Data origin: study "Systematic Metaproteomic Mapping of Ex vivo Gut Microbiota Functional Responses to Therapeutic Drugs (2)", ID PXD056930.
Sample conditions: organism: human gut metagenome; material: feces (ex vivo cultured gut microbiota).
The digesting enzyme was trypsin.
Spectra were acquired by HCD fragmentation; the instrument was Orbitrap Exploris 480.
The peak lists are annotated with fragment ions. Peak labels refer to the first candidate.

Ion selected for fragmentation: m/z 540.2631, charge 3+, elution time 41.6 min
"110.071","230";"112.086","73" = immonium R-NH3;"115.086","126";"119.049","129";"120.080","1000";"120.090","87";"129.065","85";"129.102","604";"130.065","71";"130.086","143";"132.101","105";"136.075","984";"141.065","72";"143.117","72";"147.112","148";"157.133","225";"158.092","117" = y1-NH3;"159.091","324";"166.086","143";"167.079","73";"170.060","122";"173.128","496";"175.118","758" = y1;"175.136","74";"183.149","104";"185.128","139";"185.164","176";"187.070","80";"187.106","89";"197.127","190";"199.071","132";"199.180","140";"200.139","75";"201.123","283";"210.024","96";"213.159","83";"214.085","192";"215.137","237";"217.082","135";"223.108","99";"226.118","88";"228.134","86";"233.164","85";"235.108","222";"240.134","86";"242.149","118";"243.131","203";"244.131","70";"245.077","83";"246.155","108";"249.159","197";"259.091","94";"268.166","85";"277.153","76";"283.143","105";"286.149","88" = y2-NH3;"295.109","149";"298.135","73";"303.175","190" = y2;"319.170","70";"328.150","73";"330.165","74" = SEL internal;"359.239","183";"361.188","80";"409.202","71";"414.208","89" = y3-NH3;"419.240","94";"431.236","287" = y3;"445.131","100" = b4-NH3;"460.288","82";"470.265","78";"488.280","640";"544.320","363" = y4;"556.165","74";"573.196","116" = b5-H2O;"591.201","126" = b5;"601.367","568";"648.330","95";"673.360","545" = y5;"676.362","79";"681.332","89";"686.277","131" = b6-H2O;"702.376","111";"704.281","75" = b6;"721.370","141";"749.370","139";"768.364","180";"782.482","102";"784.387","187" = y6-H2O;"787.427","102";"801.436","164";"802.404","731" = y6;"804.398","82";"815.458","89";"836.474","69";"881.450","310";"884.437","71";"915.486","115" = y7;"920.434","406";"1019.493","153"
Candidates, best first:
- QMDSELIEELQQR (prob. 0.99)
PTMs: none | Elemental formula: C66H111N19O26S | Calculated monoisotopic mass: 1617.7668 Da | Precursor error: +0.4 ppm | Backbone bonds with an ion: 8 of 12 | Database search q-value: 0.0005
Apparently also in the isolation window: KFAITDEDVIELAR (3+), giving 246.155 y2; 359.239 y3; 460.288 b4; 488.280 y4; 601.367 y5; 676.362 b6; 815.458 y7; 920.434 b8